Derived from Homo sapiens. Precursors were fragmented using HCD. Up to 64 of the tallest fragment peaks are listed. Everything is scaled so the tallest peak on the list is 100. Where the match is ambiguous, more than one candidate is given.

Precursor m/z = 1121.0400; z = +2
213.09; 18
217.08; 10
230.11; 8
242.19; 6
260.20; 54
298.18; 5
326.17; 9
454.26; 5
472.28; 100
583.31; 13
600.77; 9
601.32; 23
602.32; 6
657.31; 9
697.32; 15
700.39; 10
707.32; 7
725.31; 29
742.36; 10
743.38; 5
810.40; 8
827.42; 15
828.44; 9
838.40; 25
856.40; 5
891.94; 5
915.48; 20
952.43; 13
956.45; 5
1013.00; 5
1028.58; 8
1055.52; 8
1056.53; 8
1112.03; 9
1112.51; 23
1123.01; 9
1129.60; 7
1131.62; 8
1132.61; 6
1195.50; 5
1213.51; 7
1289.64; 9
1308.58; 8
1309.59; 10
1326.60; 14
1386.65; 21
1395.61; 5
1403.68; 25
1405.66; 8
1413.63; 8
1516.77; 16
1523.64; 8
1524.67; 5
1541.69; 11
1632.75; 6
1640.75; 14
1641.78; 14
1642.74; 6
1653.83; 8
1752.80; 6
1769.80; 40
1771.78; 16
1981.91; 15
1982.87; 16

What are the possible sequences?
1. SEIEEHLNC[+57.0215]TISQVEPDIK, 0.99

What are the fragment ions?
213.09 [int. PD] | 217.08 [b2] | 242.19 [y2-H2O] | 260.20 [y2] | 326.17 [int. VEP] | 454.26 [y4-H2O] | 472.28 [y4] | 583.31 [y5-H2O] | 601.32 [y5] | 697.32 [a6] | 700.39 [y6] | 707.32 [b12²⁺] | 725.31 [b6] | 810.40 [a7] | 827.42 [y14²⁺] | 828.44 [y7] | 838.40 [b7] | 891.94 [y15²⁺] | 915.48 [y8] | 952.43 [b8] | 956.45 [y16²⁺] | 1013.00 [y17²⁺] | 1112.03 [parent-H2O²⁺] | 1112.51 [parent-NH3²⁺] | 1129.60 [y10] | 1195.50 [b10-H2O] | 1213.51 [b10] | 1289.64 [y11] | 1308.58 [b11-H2O] | 1309.59 [b11-NH3] | 1326.60 [b11] | 1386.65 [y12-NH3] | 1395.61 [b12-H2O] | 1403.68 [y12] | 1413.63 [b12] | 1516.77 [y13] | 1524.67 [b13-NH3] | 1541.69 [b13] | 1640.75 [b14] | 1653.83 [y14] | 1769.80 [b15]

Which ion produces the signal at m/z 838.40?
The signal at m/z 838.40 is annotated b7: the first 7 residues (SEIEEHL), charge 1+.

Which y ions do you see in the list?
y2, y4, y5, y6, y7, y8, y10, y11, y12, y13, y14, y15, y16 and y17.

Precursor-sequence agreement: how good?
Referenced to the computed m/z of 1121.0388, the error is +1.1 ppm.